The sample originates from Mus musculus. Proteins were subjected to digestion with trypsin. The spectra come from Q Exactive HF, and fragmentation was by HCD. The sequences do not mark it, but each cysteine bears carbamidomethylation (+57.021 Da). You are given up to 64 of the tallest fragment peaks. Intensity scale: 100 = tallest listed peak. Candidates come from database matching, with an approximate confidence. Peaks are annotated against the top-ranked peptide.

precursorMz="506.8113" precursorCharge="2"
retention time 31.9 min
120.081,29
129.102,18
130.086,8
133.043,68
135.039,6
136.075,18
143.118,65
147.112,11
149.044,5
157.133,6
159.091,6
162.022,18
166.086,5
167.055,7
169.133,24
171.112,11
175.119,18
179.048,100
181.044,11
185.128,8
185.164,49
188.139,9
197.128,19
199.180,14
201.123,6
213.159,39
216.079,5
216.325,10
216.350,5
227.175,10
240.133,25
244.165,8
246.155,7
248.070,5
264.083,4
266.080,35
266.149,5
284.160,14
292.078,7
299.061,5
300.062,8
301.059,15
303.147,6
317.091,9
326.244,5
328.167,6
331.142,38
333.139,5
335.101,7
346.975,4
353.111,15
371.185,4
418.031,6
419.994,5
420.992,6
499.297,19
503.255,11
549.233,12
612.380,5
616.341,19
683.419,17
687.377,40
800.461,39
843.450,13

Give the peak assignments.
- 175.12: y1
- 185.16: a2
- 213.16: b2
- 246.16: y2
- 326.24: b3
- 503.26: y4
- 616.34: y5
- 687.38: y6
- 800.46: y7

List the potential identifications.
VLIALQEAR
Assignment confidence: secure, 99%

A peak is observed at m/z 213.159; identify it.
The peak at m/z 213.159 is b2: the first 2 residues (VL), charge 1+.

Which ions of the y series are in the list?
y1, y2, y4, y5, y6 and y7.

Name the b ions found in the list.
b2 and b3.

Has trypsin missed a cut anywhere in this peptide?
Zero.